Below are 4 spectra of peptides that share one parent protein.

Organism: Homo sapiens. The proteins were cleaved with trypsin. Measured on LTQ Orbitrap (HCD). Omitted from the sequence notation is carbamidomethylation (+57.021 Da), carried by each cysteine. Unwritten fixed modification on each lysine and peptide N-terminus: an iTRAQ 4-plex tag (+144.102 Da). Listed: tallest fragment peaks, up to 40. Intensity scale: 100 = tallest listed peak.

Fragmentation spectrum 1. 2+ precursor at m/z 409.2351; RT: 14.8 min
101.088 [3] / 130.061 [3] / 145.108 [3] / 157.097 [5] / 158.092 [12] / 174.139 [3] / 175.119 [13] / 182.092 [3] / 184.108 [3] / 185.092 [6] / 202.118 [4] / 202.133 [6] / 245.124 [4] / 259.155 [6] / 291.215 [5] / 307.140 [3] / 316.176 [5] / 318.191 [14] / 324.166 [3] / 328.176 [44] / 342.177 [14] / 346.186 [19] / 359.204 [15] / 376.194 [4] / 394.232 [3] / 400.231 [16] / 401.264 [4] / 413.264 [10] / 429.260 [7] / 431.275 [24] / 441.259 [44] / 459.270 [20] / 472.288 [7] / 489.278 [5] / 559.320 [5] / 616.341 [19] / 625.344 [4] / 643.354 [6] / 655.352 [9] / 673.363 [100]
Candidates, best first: {"GGSLPSR": "99%"}
Ions assigned: 175.119 [y1]; 359.204 [y3]; 472.288 [y4]; 559.320 [y5]; 616.341 [y6]; 202.133 [b1]; 259.155 [b2]; 346.186 [b3]; 459.270 [b4]; 643.354 [b6]; 158.092 [y1-NH3]; 245.124 [y2-NH3]; 342.177 [y3-NH3]; 328.176 [b3-H2O]; 441.259 [b4-H2O]; 625.344 [b6-H2O]; 318.191 [a3]; 431.275 [a4]; 400.231 [precursor-H2O^2]; 157.097 [int(PS-CO)]; 185.092 [int(PS)]; 145.108 [intact tag]

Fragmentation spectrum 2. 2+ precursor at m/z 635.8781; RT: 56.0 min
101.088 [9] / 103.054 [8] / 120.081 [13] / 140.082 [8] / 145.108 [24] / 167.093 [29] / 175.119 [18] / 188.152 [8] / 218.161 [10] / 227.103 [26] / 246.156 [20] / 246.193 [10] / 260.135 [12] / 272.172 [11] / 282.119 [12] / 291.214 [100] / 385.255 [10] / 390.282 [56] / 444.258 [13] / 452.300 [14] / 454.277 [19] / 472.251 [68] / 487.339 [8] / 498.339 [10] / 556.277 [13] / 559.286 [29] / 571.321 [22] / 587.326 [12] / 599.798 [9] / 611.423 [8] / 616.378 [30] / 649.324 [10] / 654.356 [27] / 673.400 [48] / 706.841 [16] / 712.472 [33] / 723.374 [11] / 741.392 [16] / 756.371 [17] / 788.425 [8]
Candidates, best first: {"LEGDTLIIPR": "99%"}
Ions assigned: 175.119 [y1]; 272.172 [y2]; 385.255 [y3]; 498.339 [y4]; 611.423 [y5]; 712.472 [y6]; 444.258 [b3]; 559.286 [b4]; 145.108 [intact tag]

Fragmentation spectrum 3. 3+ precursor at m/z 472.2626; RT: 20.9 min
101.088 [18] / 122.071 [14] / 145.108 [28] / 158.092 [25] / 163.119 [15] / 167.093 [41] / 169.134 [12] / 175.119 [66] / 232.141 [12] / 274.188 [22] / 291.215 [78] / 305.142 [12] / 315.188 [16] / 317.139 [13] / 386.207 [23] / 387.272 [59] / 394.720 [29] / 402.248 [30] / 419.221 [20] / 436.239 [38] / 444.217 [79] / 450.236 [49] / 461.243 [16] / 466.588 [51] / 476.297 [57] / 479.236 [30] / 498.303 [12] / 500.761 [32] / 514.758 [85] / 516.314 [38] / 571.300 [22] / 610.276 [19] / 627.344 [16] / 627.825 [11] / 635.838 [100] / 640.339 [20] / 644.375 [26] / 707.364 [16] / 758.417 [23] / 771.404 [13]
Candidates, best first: {"CRPVNQEIVR": "99%"}
Ions assigned: 175.119 [y1]; 274.188 [y2]; 387.272 [y3]; 516.314 [y4]; 644.375 [y5]; 758.417 [y6]; 305.142 [b1]; 461.243 [b2]; 771.404 [b5]; 386.207 [b5^2]; 450.236 [b6^2]; 514.758 [b7^2]; 571.300 [b8^2]; 158.092 [y1-NH3]; 498.303 [y4-H2O]; 627.344 [y5-NH3]; 444.217 [b2-NH3]; 640.339 [b4-NH3]; 466.588 [precursor-NH3^3]; 145.108 [intact tag]

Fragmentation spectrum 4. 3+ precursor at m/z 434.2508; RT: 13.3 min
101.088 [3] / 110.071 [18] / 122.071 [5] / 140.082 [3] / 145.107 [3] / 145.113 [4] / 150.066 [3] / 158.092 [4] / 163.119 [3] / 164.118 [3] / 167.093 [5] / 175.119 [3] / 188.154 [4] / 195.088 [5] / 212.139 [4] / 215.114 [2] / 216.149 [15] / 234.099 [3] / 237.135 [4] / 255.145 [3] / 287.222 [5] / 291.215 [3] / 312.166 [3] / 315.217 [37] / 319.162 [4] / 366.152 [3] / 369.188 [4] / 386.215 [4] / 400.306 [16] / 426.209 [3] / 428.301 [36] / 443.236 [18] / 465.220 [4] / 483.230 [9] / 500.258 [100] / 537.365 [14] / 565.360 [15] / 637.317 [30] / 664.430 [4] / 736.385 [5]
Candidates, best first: {"AVLHVHGGGGPR": "99%"}
Ions assigned: 175.119 [y1]; 386.215 [y4]; 443.236 [y5]; 500.258 [y6]; 637.317 [y7]; 319.162 [y7^2]; 736.385 [y8]; 216.149 [b1]; 315.217 [b2]; 428.301 [b3]; 565.360 [b4]; 664.430 [b5]; 158.092 [y1-NH3]; 255.145 [y2-NH3]; 312.166 [y3-NH3]; 369.188 [y4-NH3]; 426.209 [y5-NH3]; 483.230 [y6-NH3]; 188.154 [a1]; 287.222 [a2]; 400.306 [a3]; 537.365 [a4]; 167.093 [int(HG-CO)]; 195.088 [int(HG)]; 237.135 [int(HV)]; 110.071 [H immonium]

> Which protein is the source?
Basement membrane-specific heparan sulfate proteoglycan core protein (HSPG2, P98160).